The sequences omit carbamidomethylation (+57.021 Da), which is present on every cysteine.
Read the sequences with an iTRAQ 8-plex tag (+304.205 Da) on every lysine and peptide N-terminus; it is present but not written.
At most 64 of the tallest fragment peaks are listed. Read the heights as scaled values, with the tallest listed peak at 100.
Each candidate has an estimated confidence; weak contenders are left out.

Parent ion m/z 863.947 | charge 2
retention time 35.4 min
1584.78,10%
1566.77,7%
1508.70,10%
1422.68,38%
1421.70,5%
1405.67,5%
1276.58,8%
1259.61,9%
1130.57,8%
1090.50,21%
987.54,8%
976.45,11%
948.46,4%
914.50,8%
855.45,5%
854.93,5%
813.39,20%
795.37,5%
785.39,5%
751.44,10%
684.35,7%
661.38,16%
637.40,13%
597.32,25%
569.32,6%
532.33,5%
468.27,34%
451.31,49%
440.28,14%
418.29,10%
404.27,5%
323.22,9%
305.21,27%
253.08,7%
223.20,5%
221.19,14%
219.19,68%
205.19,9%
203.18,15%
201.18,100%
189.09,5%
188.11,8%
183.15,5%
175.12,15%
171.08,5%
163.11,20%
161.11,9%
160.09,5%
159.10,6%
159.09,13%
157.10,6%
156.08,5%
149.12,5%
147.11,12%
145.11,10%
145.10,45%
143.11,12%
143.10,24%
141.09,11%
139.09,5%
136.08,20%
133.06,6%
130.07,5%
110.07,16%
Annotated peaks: 451.31 y1+; 637.40 y2+; 751.44 y3+; 914.50 y4+; 1130.57 y6+; 1259.61 y7+; 468.27 b1+; 597.32 b2+; 684.35 b3+; 813.39 b4+; 976.45 b5+; 1090.50 b6+; 1276.58 b7+; 795.37 b4-H2O+; 440.28 a1+; 569.32 a2+; 948.46 a5+; 136.08 imm Y; 159.09 imm W; 305.21 cleaved tag
Potential peptides: {"YESEYNWK": "99%"}
Mods: only the fixed ones; Elemental formula: C66[13C]14H115N17[15N]2O23; Calculated monoisotopic mass: 1725.8824 Da; Matched intensity: 34%; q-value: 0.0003; Taxon: Penaeus vannamei; Measured neutral mass: 1725.879 Da; Order not shown by the fragments: none

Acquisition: In terms of species, the sample is from Penaeus vannamei. Recorded for this sample: material: hepatopancreas; treatment: white spot syndrome virus infection; time: 12 h post infection. Digestion was done with trypsin. For these measurements the instrument was Q Exactive HF.